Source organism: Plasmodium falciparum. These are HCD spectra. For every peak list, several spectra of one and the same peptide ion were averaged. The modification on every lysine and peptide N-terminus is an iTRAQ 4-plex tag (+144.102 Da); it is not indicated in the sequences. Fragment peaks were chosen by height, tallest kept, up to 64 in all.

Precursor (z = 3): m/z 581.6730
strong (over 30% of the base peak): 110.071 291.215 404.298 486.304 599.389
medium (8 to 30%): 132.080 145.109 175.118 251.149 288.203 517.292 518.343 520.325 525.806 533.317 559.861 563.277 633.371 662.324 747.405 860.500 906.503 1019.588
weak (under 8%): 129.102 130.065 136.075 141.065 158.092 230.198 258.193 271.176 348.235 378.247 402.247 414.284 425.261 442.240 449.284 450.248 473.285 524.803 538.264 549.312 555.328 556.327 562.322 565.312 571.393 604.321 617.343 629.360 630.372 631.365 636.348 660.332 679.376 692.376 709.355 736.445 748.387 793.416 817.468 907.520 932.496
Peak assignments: 291.22: y1+ +K, 404.30: y2+ +I, 518.34: y3+ +N, 633.37: y4+ +D, 747.41: y5+ +N, 860.50: y6+ +L, 629.36: y9++ +IHF, 258.19: b1+ +L, 486.30: b3+ +ID, 599.39: b4+ +I, 736.45: b5+ +H, 230.20: a1+, 571.39: a4+, 251.15: int IH, 110.07: H immonium, 145.11: cleaved tag
Peptide call: LIDIHFLNDNIK (confident, 99%)
Modified residues: only the fixed ones
Molecular formula: C75[13C]6H131N19[15N]2O21
Backbone bonds with an ion: 10 of 11
Residues the ladder does not order: I2-D3